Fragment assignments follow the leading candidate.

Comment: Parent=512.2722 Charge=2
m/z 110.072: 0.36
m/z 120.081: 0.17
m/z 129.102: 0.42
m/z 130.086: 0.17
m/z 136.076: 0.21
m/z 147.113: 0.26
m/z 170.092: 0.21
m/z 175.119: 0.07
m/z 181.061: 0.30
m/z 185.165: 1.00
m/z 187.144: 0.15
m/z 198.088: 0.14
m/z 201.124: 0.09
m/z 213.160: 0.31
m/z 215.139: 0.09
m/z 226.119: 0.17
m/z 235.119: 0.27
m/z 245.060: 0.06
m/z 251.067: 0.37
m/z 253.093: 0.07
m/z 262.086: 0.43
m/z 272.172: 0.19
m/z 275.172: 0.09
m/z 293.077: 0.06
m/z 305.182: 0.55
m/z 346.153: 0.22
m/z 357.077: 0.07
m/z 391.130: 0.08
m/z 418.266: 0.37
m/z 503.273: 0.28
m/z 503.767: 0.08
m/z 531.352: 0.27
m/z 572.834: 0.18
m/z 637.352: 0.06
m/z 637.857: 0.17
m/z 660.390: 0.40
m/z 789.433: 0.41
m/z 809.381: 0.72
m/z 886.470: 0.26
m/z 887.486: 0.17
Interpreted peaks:
- imm. H, 110.07
- imm. F, 120.08
- y1, 175.12
- b2, 235.12
- y2, 272.17
- b3-H2O, 346.15
- parent-H2O(2+), 503.27
- parent-NH3(2+), 503.77
- y5, 660.39
- y6, 789.43
- y7, 886.47
Possible peptides:
1) HPEQIFPR (0.60)
2) HPEQ(+0.98)LITGK (0.20)
3) none of these (0.20)
More than one peptide fits the precursor and some of the fragments.

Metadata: The sample comes from Homo sapiens. The data were collected using HCD fragmentation.